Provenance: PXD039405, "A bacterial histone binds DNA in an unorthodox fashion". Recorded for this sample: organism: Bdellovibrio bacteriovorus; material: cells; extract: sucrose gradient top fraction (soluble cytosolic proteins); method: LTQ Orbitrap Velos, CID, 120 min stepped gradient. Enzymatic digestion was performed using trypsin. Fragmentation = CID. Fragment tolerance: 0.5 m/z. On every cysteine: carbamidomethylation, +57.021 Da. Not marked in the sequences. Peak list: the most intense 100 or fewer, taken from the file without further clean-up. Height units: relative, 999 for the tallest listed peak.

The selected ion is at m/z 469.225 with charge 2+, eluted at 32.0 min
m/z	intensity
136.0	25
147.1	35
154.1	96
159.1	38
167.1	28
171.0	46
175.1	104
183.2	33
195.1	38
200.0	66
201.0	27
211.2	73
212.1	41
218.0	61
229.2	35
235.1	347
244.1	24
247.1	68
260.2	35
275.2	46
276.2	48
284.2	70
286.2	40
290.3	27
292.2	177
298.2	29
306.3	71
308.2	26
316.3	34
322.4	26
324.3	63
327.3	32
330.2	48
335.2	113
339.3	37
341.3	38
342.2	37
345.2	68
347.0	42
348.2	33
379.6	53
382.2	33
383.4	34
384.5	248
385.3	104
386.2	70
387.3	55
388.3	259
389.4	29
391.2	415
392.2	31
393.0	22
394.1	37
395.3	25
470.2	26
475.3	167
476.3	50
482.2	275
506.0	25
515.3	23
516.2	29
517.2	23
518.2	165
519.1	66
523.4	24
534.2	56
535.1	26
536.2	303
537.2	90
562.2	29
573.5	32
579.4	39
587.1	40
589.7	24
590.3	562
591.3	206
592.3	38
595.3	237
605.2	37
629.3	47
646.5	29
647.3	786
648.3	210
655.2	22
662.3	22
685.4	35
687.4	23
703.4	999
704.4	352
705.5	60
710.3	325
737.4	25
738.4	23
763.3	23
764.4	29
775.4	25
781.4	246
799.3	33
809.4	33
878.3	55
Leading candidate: SM[Oxidation]IDAGATR
Assignment confidence: almost certain, 99%
Formula: C36H64N12O15S | Monoisotopic mass: 936.4335 Da | Explained intensity: 31% | Cleavages seen: 7 of 8 | Protein's organism: Bdellovibrio bacteriovorus | Neutral mass: 936.435 Da
Ion assignments:
175.1 → y1
235.1 → b2
276.2 → y2
475.3 → y5
476.3 → y5 13C
516.2 → b5-18
534.2 → b5
535.1 → b5 13C
590.3 → y6
591.3 → b6
592.3 → b6 13C
662.3 → b7
703.4 → y7
704.4 → y7 13C
763.3 → b8